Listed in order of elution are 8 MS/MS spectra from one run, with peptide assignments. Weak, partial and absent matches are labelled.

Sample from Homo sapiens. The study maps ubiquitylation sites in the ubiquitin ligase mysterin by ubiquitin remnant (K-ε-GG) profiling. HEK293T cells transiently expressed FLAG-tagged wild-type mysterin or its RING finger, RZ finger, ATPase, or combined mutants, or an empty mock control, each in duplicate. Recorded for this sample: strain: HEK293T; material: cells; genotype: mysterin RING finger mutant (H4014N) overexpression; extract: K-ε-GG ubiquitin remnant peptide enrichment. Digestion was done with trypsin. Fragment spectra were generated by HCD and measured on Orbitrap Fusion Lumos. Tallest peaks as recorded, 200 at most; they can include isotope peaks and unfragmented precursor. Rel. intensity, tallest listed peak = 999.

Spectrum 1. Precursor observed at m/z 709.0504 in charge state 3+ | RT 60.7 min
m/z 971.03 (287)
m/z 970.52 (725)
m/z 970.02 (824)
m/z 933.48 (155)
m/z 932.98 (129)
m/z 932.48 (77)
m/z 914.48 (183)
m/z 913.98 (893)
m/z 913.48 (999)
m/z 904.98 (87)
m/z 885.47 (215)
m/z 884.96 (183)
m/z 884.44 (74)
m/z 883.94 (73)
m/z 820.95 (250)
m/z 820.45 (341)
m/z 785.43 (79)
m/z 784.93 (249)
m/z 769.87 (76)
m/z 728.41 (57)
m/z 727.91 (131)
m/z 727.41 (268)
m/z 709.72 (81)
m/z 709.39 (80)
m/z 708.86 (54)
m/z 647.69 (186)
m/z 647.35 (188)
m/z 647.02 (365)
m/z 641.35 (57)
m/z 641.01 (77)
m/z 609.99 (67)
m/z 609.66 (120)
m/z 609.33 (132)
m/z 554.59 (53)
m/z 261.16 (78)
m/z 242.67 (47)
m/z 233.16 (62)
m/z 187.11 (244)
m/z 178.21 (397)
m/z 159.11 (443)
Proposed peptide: SVLGEADQK(gg)GSLVAPDRLR
Estimated probability: 90%
Backbone bonds with an ion: 6 of 18 | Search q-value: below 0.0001 | Protein's organism: Homo sapiens | Observed mass: 2124.129 Da
Assignments: a2 159.11, b2 187.11, y17+++ 647.02, y17+++ isotope 647.35, y17+++ 2nd isotope 647.69, y6 727.41, y13++ 784.93, y13++ isotope 785.43, y14++ 820.45, y14++ isotope 820.95, y15++ 884.96, y15++ isotope 885.47, y16++ 913.48, y16++ isotope 913.98, y16++ 2nd isotope 914.48, y17++ 970.02, y17++ isotope 970.52, y17++ 2nd isotope 971.03

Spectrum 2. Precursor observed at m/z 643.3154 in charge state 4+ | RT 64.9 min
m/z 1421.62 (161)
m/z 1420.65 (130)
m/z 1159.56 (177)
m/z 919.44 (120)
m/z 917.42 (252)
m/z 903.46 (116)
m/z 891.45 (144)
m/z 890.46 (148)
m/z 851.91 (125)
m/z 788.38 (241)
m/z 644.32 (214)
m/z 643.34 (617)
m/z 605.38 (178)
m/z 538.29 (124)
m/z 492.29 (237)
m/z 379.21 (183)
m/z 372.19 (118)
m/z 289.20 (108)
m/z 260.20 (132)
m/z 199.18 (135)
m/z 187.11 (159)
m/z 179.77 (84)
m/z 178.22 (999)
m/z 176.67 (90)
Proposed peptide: IQHILC(cam)TGNLC(cam)TK(gg)ESYDYLK
Estimated probability: 90%
Backbone bonds with an ion: 9 of 19 | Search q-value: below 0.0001 | Protein's organism: Homo sapiens | Observed mass: 2569.232 Da
Assignments: y2 260.20, internal K(gg)E 372.19, b3 379.21, b4 492.29, y4 538.29, b5 605.38, y6 788.38, y7 917.42, y8 1159.56, y10 1420.65

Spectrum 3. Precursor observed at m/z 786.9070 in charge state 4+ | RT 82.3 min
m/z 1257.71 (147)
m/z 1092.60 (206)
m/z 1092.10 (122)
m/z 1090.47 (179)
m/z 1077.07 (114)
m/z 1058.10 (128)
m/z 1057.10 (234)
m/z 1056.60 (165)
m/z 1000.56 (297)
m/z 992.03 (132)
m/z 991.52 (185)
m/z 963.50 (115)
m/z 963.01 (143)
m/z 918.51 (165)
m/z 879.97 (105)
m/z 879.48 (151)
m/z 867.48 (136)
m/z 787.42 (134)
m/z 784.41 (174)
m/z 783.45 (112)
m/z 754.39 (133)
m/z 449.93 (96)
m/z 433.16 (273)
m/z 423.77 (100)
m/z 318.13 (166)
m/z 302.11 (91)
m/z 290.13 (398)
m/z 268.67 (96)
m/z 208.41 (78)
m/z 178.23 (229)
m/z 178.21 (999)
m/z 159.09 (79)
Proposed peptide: MWDLSSNQAIQIAQHDAPVK(gg)TIHWIK
Estimated probability: 55%
Alternatives: MWDLSSNQAIQIAQHDAPVKTIHWIK(gg) (5%)
Observed mass: 3143.599 Da
Assignments, taking the likeliest candidate: imm W 159.09, a2 290.13, b2 318.13, b3 433.16, y14++ 879.48, y14++ isotope 879.97, y16-NH3++ 991.52, y16-NH3++ isotope 992.03, y17++ 1056.60, y17++ isotope 1057.10, y18++ 1092.10, y18++ isotope 1092.60

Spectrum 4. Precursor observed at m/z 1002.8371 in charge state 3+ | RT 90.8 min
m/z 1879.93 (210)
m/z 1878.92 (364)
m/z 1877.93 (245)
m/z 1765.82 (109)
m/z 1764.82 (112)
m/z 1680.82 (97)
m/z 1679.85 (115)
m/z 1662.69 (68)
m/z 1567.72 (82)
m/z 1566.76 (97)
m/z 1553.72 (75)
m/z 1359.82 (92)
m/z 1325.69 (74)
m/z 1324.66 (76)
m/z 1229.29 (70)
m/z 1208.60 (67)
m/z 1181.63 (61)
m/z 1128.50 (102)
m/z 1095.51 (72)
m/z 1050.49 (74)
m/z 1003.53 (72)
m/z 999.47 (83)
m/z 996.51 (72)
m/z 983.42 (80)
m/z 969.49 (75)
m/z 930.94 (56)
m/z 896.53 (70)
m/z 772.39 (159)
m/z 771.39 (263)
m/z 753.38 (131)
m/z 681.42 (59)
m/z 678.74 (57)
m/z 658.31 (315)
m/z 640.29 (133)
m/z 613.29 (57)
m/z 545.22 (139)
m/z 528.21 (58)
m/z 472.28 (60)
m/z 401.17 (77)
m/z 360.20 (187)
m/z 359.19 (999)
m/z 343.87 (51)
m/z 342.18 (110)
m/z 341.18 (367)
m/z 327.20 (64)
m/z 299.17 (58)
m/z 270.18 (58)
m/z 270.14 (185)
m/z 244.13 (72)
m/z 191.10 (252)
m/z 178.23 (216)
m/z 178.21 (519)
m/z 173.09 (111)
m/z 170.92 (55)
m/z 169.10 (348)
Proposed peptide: GDDTGVLLPTPGEAQDADLK(gg)DVNVIPATA
Estimated probability: 90%
Backbone bonds with an ion: 7 of 28 | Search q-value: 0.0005 | Protein's organism: Homo sapiens | Observed mass: 3005.489 Da
Assignments: internal PA 169.10, y2-H2O 173.09, y2 191.10, y3-H2O 244.13, internal PAT 270.14, internal NVI 327.20, y4-H2O 341.18, y4-H2O isotope 342.18, y4 359.19, y4 isotope 360.20, y5 472.28, b6 545.22, b7-H2O 640.29, b7 658.31, b8-H2O 753.38, b8 771.39, b8 isotope 772.39, b10 969.49, b25++ 1324.66

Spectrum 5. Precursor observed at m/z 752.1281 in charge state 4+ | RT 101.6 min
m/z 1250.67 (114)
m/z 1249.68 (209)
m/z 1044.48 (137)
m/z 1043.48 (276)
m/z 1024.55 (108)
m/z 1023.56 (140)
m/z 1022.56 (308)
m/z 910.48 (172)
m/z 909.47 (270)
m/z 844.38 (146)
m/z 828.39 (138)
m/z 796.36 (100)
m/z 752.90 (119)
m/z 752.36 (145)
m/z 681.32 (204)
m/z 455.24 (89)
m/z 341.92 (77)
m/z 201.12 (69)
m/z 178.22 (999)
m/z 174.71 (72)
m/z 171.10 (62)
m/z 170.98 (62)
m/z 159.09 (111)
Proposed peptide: VHTVEDYQAIVDAEWNILYDK(gg)LEK
Estimated probability: 85%
Backbone bonds with an ion: 6 of 23 | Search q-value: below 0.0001 | Protein's organism: Homo sapiens | Observed mass: 3004.483 Da
Assignments: imm W 159.09, internal TV 201.12, y6++ 455.24, b6 681.32, b7 844.38, y6 909.47, y6 isotope 910.48, y7 1022.56, y7 isotope 1023.56, y7 2nd isotope 1024.55, b9 1043.48, b9 isotope 1044.48, y9 1249.68

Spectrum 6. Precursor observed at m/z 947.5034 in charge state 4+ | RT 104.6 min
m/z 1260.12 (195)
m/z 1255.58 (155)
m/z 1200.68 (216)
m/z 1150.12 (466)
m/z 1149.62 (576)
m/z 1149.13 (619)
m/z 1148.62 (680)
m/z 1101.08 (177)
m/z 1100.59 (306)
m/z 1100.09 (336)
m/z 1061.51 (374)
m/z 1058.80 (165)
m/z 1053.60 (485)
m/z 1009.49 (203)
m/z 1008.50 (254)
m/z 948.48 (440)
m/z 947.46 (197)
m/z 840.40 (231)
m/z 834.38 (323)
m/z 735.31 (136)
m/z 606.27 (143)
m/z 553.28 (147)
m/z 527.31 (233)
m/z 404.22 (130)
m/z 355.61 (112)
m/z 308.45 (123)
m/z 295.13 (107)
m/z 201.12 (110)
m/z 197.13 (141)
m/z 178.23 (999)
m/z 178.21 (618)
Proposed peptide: ILDPNTGEPAPVLSSPPPADVSTFLAFPSPEK(gg)LLR
Estimated probability: 60%
Observed mass: 3785.984 Da
Assignments: y8++ 527.31, b8 840.40, b10 1008.50, y8 1053.60, y19++ 1100.09, y19++ isotope 1100.59, y19++ 2nd isotope 1101.08, y20++ 1148.62, y20++ isotope 1149.13, y20++ 2nd isotope 1149.62, y20++ 3rd isotope 1150.12, y9 1200.68

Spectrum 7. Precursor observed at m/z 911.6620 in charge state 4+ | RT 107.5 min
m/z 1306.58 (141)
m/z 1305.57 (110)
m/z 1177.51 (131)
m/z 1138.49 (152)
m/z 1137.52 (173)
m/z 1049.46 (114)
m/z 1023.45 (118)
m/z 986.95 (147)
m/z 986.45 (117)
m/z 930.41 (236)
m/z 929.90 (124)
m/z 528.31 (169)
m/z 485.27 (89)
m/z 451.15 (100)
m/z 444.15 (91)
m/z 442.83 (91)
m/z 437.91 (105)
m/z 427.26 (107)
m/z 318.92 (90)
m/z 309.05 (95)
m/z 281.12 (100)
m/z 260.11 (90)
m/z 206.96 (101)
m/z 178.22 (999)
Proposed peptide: AK(gg)LTPGC(cam)EAEAETEAIC(cam)FFVQQFTDMEHNR
Estimated probability: 60%
Observed mass: 3642.619 Da
Assignments: b3 427.26, b4 528.31, y14++ 929.90, y14++ isotope 930.41, y15++ 986.45, y15++ isotope 986.95, y8 1049.46, y9 1177.51, y10 1305.57, y10 isotope 1306.58

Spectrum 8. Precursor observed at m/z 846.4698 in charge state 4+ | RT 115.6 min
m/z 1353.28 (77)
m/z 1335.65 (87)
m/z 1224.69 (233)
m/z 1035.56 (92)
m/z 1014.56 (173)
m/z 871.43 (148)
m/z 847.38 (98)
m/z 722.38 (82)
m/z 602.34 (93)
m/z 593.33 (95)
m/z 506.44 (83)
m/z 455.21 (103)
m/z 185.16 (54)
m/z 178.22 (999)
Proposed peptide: VIPLEDPLGPAVITLLLDEC(cam)PLPTK(gg)DALQK
Estimated probability: 50%
Alternatives: VIPLEDPLGPAVITLLLDEC(cam)PLPTKDALQK(gg) (10%)
Observed mass: 3381.850 Da
Assignments, taking the likeliest candidate: a2 185.16, internal PLED 455.21, y14++ 871.43, y8 1014.56, y10 1224.69